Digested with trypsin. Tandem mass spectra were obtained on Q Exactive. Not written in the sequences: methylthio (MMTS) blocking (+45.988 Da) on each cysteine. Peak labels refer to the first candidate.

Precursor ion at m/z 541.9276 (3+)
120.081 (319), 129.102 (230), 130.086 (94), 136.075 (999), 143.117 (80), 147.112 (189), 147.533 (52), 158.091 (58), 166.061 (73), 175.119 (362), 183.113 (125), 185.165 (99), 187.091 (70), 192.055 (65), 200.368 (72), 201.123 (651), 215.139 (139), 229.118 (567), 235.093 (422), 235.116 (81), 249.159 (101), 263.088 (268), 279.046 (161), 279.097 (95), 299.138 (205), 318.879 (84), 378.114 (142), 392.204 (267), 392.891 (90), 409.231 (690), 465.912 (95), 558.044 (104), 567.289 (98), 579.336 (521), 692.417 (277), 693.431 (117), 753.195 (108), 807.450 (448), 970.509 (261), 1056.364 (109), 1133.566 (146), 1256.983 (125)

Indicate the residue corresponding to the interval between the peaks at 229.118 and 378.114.
Taking the difference yields 148.996, in agreement with cysteine (C) with methylthio (MMTS) blocking, residue mass 148.997.

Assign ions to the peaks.
y1 at 175.119, y3 at 409.231, y5 at 579.336, y6 at 692.417, y7 at 807.450, y8 at 970.509, y9 at 1133.566, y9++ at 567.289, b2 at 229.118, b3 at 378.114, y1-NH3 at 158.091, y3-NH3 at 392.204, a2 at 201.123, int. CL-CO at 235.093, int. CL at 263.088, int. EC at 279.046, int. YD at 279.097, Imm-Y at 136.075

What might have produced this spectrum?
1. VECLYYDLGLPHR | 99%

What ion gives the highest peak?
It is Imm-Y at m/z 136.075: the immonium ion of tyrosine.

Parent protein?
isocitrate dehydrogenase (NADP(+)) (LOC103517970, A0A3Q0JEQ3), residues 62 to 74.

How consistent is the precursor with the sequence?
We calculate m/z 541.9268, so the error is +1.5 ppm.